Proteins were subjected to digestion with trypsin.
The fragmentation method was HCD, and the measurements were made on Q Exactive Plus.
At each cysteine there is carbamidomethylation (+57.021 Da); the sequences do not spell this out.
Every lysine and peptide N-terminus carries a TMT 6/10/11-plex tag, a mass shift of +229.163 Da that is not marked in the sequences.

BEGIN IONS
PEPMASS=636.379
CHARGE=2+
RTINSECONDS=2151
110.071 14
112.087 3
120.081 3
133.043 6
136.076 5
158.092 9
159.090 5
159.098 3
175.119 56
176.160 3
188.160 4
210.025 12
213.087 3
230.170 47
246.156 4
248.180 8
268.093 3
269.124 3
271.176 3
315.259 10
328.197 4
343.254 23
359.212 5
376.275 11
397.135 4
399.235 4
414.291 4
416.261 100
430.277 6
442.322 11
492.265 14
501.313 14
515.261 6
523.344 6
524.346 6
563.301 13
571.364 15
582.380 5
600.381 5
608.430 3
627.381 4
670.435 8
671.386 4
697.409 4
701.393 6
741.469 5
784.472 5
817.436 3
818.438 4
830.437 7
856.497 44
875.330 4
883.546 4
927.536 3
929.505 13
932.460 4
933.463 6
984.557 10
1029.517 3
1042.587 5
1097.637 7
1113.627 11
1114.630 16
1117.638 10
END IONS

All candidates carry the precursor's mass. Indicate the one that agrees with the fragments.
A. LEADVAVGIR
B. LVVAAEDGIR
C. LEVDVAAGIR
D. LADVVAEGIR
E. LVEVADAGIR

Candidate E, LVEVADAGIR.

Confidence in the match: very high, 99%
Marked peaks: 112.087 is imm(R-NH3); 158.092 is y1-NH3; 175.119 is y1; 230.170 is whole tag; 271.176 is y2-NH3; 315.259 is a1; 328.197 is y3-NH3; 343.254 is b1; 399.235 is y4-NH3; 416.261 is y4; 442.322 is b2; 571.364 is b3; 670.435 is b4; 701.393 is y7; 741.469 is b5; 830.437 is y8; 856.497 is b6; 927.536 is b7; 929.505 is y9; 984.557 is b8; 1097.637 is b9